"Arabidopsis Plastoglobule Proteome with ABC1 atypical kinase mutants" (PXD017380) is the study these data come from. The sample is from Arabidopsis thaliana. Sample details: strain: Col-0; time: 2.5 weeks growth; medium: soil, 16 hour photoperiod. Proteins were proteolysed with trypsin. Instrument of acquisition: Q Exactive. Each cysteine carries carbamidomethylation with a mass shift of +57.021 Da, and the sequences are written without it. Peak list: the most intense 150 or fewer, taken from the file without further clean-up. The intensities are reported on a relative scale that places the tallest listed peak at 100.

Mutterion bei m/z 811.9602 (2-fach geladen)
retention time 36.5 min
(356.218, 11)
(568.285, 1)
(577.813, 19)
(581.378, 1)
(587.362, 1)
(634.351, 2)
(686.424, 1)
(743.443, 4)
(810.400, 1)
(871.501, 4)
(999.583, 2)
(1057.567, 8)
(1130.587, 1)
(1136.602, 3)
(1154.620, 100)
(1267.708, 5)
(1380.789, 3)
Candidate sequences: {"LEIIPGEQGVIEVAR": "99%"}
Modified residues: none; Precursor mass error: +1.2 ppm; Share of listed intensity explained: 95%; Backbone bonds with an ion: 7 of 14; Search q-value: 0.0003
Peak labels: 686.424 y6 | 743.443 y7 | 871.501 y8 | 1057.567 y10 | 1154.620 y11 | 577.813 y11(2+) | 1267.708 y12 | 634.351 y12(2+) | 1380.789 y13 | 356.218 b3 | 1136.602 y11-18